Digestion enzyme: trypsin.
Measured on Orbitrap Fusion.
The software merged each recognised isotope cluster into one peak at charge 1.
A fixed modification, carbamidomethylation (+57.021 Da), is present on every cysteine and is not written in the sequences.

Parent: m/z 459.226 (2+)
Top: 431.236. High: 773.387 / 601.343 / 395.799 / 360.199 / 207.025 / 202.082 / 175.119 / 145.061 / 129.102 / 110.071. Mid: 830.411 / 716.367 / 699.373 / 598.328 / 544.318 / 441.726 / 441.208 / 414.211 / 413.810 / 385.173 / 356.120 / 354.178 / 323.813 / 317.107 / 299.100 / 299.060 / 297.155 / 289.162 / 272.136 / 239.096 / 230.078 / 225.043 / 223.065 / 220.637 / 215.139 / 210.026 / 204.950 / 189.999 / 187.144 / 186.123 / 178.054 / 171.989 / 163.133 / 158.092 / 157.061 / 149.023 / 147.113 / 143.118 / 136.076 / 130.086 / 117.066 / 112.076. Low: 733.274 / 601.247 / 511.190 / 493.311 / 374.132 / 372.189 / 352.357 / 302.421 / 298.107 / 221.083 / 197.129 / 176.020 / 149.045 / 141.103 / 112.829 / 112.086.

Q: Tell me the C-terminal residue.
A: R (arginine).

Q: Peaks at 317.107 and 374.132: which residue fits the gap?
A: Observed difference: 57.025. Matching residue: glycine (G). Residue mass: 57.021.

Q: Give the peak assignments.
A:
  431.236 y4
  145.061 b2
  601.343 y6
  175.119 y1
  360.199 y3
  202.082 b3
  773.387 y8
  117.066 a2
  544.318 y5
  356.120 b5-18
  299.100 b4-18
  230.078 int(GGD)
  414.211 y4-17
  716.367 y7
  317.107 b4
  158.092 y1-17
  830.411 y9
  289.162 y2
  272.136 y2-17
  374.132 b5
  112.086 immonium R-17

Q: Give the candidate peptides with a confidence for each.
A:
1) SGGDGIAANR, probability 99%

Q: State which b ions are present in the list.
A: b2, b3, b4 and b5.

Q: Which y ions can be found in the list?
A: y1, y2, y3, y4, y5, y6, y7, y8 and y9.

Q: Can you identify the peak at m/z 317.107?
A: m/z 317.107 is assigned as b4, that is, the first 4 residues (SGGD), charge 1+.

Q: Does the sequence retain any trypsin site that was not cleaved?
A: The peptide contains none.